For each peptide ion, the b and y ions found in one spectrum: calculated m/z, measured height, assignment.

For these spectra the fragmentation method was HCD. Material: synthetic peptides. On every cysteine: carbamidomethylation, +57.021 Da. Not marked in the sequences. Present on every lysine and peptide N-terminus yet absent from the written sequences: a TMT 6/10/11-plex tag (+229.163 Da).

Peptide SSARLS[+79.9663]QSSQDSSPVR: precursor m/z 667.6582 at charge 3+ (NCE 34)
175.119 = 51% [y1]
316.190 = 31% [b4 2+]
317.202 = 4% [b1]
371.240 = 13% [y3]
372.732 = 6% [b5 2+]
456.231 = 5% [b6 2+]
458.272 = 6% [y4]
475.271 = 6% [b3]
520.260 = 3% [b7 2+]
545.304 = 100% [y5]
563.776 = 5% [b8 2+]
660.331 = 17% [y6]
728.835 = 25% [b11 2+]
788.390 = 12% [y7]
815.867 = 4% [b13 2+]
875.422 = 24% [y8]
913.928 = 4% [b15 2+]
962.454 = 17% [y9]
1090.512 = 11% [y10]

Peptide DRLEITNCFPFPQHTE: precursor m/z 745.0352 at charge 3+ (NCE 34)
148.060 = 7% [y1]
249.108 = 12% [y2]
251.153 = 4% [b2 2+]
345.197 = 15% [b1]
372.216 = 13% [b4 2+]
386.167 = 38% [y3]
428.758 = 3% [b5 2+]
479.282 = 6% [b6 2+]
536.303 = 26% [b7 2+]
611.278 = 22% [y5]
616.319 = 97% [b8 2+]
689.853 = 100% [b9 2+]
738.379 = 41% [b10 2+]
743.425 = 5% [b4]
758.347 = 3% [y6]
811.914 = 67% [b11 2+]
855.400 = 5% [y7]
860.440 = 4% [b12 2+]
924.469 = 15% [b13 2+]
957.557 = 3% [b6]
1071.600 = 5% [b7]
1231.630 = 7% [b8]
1378.699 = 12% [b9]

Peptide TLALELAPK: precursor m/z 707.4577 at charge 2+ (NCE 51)
331.218 = 100% [b1]
376.276 = 34% [y1]
444.302 = 81% [b2]
473.328 = 55% [y2]
515.339 = 90% [b3]
544.366 = 6% [y3]
628.423 = 32% [b4]
757.466 = 27% [b5]
870.550 = 2% [b6]